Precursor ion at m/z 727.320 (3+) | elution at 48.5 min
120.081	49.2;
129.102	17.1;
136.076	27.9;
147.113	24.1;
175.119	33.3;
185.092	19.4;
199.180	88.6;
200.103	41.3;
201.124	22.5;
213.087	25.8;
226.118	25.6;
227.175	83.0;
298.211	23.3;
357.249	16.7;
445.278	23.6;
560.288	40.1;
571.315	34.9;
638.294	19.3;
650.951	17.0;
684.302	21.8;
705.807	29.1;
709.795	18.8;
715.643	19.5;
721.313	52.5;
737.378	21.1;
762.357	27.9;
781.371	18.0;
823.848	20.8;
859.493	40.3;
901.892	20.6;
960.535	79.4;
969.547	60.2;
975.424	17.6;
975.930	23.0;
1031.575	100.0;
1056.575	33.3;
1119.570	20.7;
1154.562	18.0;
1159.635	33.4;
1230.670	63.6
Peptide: ETFGVNNAVYGIDAMNPSSR with a calcium ion in place of two protons (+37.947 Da) (unlocalised) (0.40)
Measured neutral mass: 2178.938 Da
Identified fragments: y1+ = 175.119; y5+ = 560.288; y7+ = 762.357; y13++ = 709.795; y15++ = 823.848; y17++ = 901.892; y18++ = 975.424; y19+++ = 684.302; b2-H2O+ = 213.087; p-H2O+++ = 721.313; imm F = 120.081; imm Y = 136.076; y18++ isotope = 975.930

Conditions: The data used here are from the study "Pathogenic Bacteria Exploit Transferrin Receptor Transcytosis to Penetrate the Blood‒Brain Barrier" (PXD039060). Sample from Homo sapiens. Experimental condition: strain: HBMEC (human brain microvascular endothelial cells). Proteolytic enzyme: trypsin. Peptides were fragmented with HCD and the spectra were recorded on Q Exactive HF.